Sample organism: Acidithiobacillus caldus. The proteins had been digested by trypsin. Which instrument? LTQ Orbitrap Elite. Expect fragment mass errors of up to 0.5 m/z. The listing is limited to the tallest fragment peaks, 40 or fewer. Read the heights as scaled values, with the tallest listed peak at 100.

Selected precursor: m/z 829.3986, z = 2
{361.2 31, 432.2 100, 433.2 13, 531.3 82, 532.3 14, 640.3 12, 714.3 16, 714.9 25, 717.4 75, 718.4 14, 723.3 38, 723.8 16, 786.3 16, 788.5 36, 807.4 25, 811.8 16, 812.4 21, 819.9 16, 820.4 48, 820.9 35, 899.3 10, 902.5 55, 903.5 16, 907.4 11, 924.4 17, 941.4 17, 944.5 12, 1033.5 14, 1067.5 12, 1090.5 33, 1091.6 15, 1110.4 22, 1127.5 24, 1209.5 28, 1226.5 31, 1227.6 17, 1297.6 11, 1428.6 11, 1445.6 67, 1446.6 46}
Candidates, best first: {"IVS[Dehydrated]DGNGMNAWVAWR": 0.45, "IVSD[Dehydrated]GNGMNAWVAWR": 0.40}
Positional isomers that this scan does not fully resolve.
From protein: Lysozyme C (LYZ, P00698) | Residues: 116-130
Peak identities for the first candidate: 361.2 [y2], 432.2 [y3], 433.2 [y3 iso1], 531.3 [y4], 532.3 [y4 iso1], 714.3 [y13-H2O^2], 717.4 [y5], 718.4 [y5 iso1], 723.3 [y13^2], 788.5 [y6], 820.4 [p-H2O^2], 902.5 [y7], 903.5 [y7 iso1], 924.4 [b10-NH3], 941.4 [b10], 1033.5 [y8], 1090.5 [y9], 1091.6 [y9 iso1], 1110.4 [b11-NH3], 1127.5 [b11], 1209.5 [b12-NH3], 1226.5 [b12], 1227.6 [b12 iso1], 1297.6 [b13], 1428.6 [y13-NH3], 1445.6 [y13], 1446.6 [y13 iso1]